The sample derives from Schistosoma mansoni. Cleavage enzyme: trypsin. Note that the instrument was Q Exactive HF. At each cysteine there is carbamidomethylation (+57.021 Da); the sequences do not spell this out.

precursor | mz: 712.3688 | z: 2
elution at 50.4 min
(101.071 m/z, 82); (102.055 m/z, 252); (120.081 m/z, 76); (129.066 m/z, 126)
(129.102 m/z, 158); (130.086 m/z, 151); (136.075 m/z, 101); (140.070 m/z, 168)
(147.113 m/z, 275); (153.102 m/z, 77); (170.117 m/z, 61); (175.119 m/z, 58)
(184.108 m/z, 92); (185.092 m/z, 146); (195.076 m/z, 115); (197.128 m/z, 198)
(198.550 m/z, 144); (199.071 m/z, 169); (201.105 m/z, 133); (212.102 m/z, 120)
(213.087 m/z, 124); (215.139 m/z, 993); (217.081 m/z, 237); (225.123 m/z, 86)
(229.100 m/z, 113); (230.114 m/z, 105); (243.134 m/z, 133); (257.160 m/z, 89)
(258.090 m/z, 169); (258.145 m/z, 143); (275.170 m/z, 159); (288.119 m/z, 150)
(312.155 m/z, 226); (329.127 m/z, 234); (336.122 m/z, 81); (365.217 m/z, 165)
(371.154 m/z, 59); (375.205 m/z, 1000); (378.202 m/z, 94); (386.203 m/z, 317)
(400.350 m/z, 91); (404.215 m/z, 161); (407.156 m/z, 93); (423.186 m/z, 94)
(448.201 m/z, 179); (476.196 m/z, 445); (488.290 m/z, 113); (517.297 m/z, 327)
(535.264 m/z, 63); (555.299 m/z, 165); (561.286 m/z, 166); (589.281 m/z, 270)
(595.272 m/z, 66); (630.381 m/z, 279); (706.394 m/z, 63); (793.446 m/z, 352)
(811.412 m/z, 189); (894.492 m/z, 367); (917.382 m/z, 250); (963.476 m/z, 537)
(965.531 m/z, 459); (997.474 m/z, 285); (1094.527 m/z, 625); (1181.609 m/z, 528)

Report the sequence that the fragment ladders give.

The 2+ precursor at m/z 712.3688 corresponds to a neutral mass of 1422.723 Da.

y-ion series, C-terminus onward, starting at 19.018 (water plus a proton):
y1 147.113: +128.095 = K
y2 275.170: +128.057 = Q
y3 404.215: +129.045 = E
y4 517.297: +113.082 = L/I
y5 630.381: +113.084 = L/I
y6 793.446: +163.065 = Y
y7 894.492: +101.046 = T
y8 965.531: +71.039 = A
y10 1181.609: +216.078 = a gap, perhaps D + T, or E + S
Last y ion to MH+: 242.12 = a gap, perhaps E + L/I, or K + N, or N + Q

What the steps support is <242.12><216.078>ATYLLEQK; they leave the rest open. Each L may be isoleucine.

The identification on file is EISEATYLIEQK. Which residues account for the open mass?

EI accounts for the 242.12 gap (calc. 242.127).
SE accounts for the 216.078 gap (calc. 216.075).
Peptide mass: 1422.724 Da (calculated).

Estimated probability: 99%
Fragment matches:
101.07  Q immonium
102.06  a1
129.10  y1-H2O
130.09  y1-NH3
136.08  Y immonium
147.11  y1
215.14  a2
225.12  b2-H2O
243.13  b2
257.16  y2-H2O
258.15  y2-NH3
275.17  y2
288.12  int SEA
312.16  b3-H2O
378.20  int TYL
386.20  y3-H2O
404.22  y3
517.30  y4
630.38  y5
793.45  y6
894.49  y7
965.53  y8
1181.61  y10
Apparently also in the isolation window: VTEPGEYLCSIR [z=2] - y1 175.12, y4 535.26, y6 811.41, y8 997.47, y9 1094.53